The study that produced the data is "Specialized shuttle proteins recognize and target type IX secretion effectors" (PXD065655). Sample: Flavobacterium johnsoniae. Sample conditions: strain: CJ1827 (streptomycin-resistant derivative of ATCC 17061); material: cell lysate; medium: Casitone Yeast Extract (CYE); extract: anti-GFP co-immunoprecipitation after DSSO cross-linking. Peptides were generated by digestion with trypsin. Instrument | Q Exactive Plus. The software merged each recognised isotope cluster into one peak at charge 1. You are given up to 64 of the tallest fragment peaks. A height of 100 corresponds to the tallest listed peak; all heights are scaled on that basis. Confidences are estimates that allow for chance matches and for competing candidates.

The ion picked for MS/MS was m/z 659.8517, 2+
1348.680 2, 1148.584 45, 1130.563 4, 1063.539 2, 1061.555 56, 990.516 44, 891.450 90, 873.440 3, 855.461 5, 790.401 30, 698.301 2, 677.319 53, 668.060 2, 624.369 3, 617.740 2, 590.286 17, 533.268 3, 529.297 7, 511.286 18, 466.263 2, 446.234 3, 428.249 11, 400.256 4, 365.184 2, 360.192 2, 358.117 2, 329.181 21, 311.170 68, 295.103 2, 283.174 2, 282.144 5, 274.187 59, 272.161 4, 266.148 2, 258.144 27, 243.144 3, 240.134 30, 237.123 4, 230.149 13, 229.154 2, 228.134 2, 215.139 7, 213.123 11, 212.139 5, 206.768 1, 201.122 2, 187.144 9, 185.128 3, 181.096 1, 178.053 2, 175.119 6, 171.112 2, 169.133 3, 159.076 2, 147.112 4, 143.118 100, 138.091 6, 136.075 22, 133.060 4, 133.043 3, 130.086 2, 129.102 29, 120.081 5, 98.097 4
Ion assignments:
a1	143.118
int. SA	159.076
b1	171.112
y1	175.119
int. TL-CO	187.144
int. VT	201.122
int. TL	215.139
a2	230.149
b2-H2O	240.134
b2	258.144
int. AVT	272.161
y2	274.187
b3-H2O	311.170
b3	329.181
a4	400.256
b4	428.249
y4	446.234
b5-H2O	511.286
b5	529.297
y5	533.268
y6	590.286
b6-H2O	624.369
y7	677.319
y8	790.401
b9-H2O	855.461
y9-H2O	873.440
y9	891.450
y10	990.516
y11	1061.555
y12	1148.584
ID: [+57.0215]-ISAVTLSGSGDVR
Chance of being right: 80%